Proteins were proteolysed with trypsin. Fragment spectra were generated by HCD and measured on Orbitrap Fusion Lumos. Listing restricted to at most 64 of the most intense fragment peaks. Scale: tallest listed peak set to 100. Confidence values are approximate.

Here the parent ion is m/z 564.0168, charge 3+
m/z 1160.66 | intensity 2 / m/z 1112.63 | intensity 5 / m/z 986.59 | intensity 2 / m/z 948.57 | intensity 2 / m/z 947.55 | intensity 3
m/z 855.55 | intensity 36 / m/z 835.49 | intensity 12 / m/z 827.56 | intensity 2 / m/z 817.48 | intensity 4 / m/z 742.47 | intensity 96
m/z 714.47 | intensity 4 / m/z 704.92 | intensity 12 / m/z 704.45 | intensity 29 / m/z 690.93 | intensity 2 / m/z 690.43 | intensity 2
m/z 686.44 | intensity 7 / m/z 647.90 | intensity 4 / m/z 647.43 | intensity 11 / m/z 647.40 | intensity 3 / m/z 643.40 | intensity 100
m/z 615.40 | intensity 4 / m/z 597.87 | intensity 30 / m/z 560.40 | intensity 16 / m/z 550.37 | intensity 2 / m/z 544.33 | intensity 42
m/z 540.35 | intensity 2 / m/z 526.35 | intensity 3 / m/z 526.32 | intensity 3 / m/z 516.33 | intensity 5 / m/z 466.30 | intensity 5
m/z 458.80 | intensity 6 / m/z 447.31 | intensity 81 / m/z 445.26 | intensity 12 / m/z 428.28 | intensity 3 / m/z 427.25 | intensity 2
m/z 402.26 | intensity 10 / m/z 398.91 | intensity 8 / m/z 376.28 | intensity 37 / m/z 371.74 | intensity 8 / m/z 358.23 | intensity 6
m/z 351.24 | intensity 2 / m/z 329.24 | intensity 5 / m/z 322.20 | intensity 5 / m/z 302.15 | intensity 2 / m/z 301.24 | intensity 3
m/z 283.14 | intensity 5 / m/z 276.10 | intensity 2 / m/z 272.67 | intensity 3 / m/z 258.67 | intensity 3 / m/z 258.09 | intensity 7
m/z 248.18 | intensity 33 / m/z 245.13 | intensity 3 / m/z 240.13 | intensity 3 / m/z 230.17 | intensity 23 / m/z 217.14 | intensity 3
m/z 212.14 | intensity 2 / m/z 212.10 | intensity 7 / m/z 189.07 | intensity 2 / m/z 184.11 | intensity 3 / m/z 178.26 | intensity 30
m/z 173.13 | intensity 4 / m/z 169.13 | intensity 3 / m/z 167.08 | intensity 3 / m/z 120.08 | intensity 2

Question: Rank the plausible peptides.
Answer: [TMT6plex]-QSVVVLMGSLAK[TMT6plex]
Confidence in the match: confident
Other possibilities: none close

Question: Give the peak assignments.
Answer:
189.07  internal MG
217.14  internal LM-CO
230.17  cleaved tag
245.13  internal LM
258.09  internal MGS-H2O
276.10  internal MGS
302.15  internal LMG
358.23  b_1
376.28  y_1
427.25  b_2-H2O
445.26  b_2
447.31  y_2
516.33  a_3
526.32  b_3-H2O
544.33  b_3
560.40  y_3
615.40  a_4
643.40  b_4
647.43  y_4
686.44  y_5-H2O
704.45  y_5
714.47  a_5
742.47  b_5
817.48  y_6-H2O
827.56  a_6
835.49  y_6
855.55  b_6
948.57  y_7
986.59  b_7
1112.63  b_9-H2O

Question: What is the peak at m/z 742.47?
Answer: The ion b_5 gives the peak at m/z 742.47; it corresponds to the first 5 residues (QSVVV), charge 1+.